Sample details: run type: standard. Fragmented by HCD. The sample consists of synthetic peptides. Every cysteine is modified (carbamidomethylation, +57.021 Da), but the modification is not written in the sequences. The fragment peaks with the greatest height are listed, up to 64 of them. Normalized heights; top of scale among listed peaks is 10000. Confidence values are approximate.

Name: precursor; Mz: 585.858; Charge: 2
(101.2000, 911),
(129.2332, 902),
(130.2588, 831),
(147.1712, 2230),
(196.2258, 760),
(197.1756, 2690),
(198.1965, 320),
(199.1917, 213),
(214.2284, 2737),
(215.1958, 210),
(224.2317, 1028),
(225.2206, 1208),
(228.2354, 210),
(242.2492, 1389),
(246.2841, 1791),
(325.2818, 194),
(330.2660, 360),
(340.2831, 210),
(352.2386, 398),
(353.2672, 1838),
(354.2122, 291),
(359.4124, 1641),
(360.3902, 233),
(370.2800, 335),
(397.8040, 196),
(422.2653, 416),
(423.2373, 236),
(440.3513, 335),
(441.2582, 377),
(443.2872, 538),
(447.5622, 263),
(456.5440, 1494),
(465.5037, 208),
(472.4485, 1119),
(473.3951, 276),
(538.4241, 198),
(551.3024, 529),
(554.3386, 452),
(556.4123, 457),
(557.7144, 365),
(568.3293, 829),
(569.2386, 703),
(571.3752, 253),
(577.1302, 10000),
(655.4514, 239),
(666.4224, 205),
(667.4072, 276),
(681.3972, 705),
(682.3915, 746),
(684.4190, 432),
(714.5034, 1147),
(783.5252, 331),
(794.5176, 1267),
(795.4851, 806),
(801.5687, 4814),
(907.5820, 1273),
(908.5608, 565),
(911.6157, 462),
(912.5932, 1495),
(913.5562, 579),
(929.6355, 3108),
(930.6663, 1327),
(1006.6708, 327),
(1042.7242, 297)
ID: QLQSELLLVK
Probability correct: 60%
Peak annotations: nothing assigned